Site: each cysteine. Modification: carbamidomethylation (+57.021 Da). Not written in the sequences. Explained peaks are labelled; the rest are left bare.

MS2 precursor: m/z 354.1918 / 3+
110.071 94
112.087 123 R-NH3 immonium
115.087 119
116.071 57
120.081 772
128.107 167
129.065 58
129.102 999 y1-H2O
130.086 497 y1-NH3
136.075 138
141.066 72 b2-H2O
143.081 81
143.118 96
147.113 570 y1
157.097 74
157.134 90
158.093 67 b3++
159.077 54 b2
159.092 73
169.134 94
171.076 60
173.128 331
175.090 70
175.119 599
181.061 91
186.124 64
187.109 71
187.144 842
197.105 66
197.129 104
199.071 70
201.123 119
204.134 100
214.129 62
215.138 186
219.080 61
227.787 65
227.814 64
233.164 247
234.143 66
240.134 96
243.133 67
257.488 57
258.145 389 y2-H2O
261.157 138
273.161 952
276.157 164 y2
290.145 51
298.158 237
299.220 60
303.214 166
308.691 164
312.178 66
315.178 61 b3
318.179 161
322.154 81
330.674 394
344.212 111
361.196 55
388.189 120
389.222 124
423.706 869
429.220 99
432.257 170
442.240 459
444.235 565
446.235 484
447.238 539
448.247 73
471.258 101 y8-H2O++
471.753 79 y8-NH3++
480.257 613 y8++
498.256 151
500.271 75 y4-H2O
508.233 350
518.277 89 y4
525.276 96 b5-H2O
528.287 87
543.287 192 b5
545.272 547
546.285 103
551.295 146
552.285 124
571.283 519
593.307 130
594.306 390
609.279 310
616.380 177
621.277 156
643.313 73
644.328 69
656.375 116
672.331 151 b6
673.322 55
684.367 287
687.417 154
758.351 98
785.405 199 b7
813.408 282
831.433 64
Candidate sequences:
1. TGRLDELEK | 99%
Calculated monoisotopic mass: 1059.5560 Da | Explained intensity: 22% | From protein: Mothers against decapentaplegic homolog 2 (Smad2, Q62432) | Residues: 55-63 | Species: Mus musculus | Precursor neutral mass: 1059.554 Da
Likely co-fragmented peptide: LFGAGGGK (2+), giving 204.13: y2 | 261.16: y3 | 318.18: b3 | 446.24: y6 | 593.31: y7

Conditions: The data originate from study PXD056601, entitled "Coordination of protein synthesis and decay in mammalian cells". Sample organism: Mus musculus. Cleaved with trypsin. Setup: Orbitrap Exploris 480, HCD.